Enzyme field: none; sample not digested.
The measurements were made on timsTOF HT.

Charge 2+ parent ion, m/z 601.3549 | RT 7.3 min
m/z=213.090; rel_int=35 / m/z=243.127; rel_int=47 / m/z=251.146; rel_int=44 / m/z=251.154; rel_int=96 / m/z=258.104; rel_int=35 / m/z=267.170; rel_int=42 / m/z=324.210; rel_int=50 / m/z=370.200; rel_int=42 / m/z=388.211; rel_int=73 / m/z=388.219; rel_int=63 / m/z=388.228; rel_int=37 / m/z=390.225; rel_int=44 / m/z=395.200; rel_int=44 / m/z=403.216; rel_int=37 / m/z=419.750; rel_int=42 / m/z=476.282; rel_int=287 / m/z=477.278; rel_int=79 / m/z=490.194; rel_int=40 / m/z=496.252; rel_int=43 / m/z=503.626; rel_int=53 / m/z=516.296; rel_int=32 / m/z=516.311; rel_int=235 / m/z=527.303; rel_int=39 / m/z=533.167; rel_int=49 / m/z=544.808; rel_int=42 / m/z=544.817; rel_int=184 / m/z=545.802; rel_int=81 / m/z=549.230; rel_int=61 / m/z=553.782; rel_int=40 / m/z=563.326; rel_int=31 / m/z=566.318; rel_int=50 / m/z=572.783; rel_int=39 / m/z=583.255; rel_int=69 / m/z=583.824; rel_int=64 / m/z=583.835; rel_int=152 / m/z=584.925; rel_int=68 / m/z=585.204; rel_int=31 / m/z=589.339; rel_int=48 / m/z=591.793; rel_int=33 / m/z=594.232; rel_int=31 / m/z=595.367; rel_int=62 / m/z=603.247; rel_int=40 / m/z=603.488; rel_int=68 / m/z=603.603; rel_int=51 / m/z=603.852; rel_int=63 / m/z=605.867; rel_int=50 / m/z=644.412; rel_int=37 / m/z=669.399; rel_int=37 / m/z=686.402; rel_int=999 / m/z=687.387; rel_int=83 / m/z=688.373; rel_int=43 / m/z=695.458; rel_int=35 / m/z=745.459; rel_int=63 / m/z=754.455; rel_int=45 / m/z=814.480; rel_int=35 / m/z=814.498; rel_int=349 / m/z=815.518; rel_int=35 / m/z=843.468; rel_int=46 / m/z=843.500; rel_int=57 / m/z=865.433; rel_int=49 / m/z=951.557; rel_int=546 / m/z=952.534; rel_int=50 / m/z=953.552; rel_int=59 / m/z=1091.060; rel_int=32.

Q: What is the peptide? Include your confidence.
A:
1) LHHKPVMALR (firm)

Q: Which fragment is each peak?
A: b2 251.15; b3-H2O 370.20; b3 388.21; y8 2+ 476.28; b4 516.31; y9 2+ 544.81; y6 686.40; y7 814.50; b7 843.47; y8 951.56